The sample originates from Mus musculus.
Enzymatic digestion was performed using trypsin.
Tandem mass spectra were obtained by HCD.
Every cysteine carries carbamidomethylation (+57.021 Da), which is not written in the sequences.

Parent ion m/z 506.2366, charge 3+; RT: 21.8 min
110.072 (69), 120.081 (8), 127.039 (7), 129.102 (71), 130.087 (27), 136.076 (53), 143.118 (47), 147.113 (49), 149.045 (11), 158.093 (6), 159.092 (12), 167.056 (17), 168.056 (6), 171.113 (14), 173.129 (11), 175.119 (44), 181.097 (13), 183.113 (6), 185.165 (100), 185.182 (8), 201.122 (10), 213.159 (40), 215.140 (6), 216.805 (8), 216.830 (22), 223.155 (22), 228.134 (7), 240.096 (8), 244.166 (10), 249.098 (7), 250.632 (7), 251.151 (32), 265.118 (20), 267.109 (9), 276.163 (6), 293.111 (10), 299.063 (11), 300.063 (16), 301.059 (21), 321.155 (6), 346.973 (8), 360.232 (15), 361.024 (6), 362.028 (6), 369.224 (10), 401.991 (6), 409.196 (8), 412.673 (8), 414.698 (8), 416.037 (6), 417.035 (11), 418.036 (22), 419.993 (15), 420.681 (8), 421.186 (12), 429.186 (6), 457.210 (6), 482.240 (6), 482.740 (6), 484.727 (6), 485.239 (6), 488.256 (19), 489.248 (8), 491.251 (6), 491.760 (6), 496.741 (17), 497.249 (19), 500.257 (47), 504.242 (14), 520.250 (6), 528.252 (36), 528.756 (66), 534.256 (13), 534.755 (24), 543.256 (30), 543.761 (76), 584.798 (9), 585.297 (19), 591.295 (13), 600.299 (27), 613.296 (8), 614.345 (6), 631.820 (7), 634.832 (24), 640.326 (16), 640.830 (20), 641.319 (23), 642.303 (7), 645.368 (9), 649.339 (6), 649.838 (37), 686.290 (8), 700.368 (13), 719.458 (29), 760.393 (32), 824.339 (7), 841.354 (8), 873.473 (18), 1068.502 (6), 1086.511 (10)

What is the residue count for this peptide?
The peptide is 12 residues long.

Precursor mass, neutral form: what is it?
Multiplying (m/z − 1.00728) by 3 gives a neutral mass of 1515.688 Da.

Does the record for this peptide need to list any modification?
None to report.

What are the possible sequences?
YQHEQMSISHTR
Reliability: 0.99

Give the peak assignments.
110.072  immonium H
136.076  immonium Y
500.257  y4+
175.119  y1+
700.368  y6+
686.290  b5+
409.196  y10+++
613.296  y10++
250.632  y4++
276.163  y2+
429.186  b3+
482.240  y4-H2O+
158.093  y1-NH3+